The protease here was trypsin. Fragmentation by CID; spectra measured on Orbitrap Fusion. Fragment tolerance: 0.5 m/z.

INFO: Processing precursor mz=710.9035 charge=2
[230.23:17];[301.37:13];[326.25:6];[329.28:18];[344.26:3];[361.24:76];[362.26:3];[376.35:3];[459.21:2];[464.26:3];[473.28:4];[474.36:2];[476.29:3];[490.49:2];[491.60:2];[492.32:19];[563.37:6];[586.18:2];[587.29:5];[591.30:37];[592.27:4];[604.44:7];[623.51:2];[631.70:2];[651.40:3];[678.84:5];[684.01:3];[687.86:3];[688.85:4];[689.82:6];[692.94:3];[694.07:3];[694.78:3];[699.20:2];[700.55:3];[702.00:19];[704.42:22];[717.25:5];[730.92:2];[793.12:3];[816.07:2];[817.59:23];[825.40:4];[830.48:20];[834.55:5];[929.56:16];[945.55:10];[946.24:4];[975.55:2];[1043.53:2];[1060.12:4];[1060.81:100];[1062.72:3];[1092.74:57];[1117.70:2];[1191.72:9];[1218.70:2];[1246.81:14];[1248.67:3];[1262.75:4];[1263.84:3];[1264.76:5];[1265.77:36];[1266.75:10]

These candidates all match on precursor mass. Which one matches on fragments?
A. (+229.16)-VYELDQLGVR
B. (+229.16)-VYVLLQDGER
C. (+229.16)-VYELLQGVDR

B. The matched b and y ions number 7 for A, 16 for B and 8 for C.

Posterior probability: 99%
Marked peaks:
m/z 301.37: a1
m/z 329.28: b1
m/z 344.26: y3-NH3
m/z 361.24: y3
m/z 362.26: y3 isotope
m/z 459.21: y4-NH3
m/z 464.26: a2
m/z 476.29: y4
m/z 492.32: b2
m/z 563.37: a3
m/z 587.29: y5-NH3
m/z 591.30: b3
m/z 592.27: b3 isotope
m/z 604.44: y5
m/z 702.00: parent-H2O++
m/z 704.42: b4
m/z 817.59: b5
m/z 830.48: y7
m/z 929.56: y8
m/z 945.55: b6
m/z 1043.53: b7-NH3
m/z 1060.81: b7
m/z 1092.74: y9
m/z 1117.70: b8
m/z 1218.70: a9
m/z 1246.81: b9